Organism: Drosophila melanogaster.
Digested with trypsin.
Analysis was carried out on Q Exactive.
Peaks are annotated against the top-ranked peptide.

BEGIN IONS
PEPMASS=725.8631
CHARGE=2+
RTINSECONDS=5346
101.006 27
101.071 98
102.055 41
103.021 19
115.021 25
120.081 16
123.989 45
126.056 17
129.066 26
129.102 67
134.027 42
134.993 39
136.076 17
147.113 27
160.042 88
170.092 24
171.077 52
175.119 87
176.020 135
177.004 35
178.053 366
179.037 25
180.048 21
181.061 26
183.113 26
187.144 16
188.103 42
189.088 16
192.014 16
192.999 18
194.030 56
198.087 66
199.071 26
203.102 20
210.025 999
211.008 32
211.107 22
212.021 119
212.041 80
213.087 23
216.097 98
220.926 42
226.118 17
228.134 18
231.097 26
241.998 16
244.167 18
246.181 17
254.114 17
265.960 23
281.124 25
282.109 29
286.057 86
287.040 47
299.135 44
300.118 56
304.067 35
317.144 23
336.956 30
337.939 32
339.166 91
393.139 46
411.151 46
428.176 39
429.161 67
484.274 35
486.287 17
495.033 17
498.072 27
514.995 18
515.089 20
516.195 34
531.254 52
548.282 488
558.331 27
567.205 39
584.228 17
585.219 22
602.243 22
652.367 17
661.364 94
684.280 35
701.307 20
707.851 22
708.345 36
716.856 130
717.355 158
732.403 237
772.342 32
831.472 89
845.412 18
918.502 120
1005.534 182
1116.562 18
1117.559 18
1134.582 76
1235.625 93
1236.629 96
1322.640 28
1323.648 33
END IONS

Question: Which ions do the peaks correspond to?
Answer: y1 = 175.119, y4 = 548.282, y5 = 661.364, y6 = 732.403, y7 = 831.472, y8 = 918.502, y9 = 1005.534, y10 = 1134.582, y11 = 1235.625, b2 = 216.097, b3 = 317.144, y4-NH3 = 531.254, y10-H2O = 1116.562, y10-NH3 = 1117.559, b2-H2O = 198.087, b2-NH3 = 199.071, b3-H2O = 299.135, b3-NH3 = 300.118, b4-H2O = 428.176, b4-NH3 = 429.161, b5-NH3 = 516.195, b6-H2O = 602.243, b7-H2O = 701.307, b8-H2O = 772.342, a1 = 101.071, a2 = 188.103, precursor-H2O(2+) = 716.856, int ST-H2O = 171.077, int ST = 189.088, int TE-CO = 203.102, int TE-H2O = 213.087, int TE = 231.097, immonium E = 102.055, immonium F = 120.081, precursor-H2O(2+) iso1 = 717.355, y11 iso1 = 1236.629

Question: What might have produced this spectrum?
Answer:
* QSTESSVAIPFER (near certain)

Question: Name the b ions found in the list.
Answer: b2 and b3.

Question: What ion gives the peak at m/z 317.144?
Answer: m/z 317.144 = b3; the first 3 residues (QST), charge 1+.

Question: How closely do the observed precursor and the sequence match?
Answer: theoretical_mz=725.8623; error=+1.2 ppm.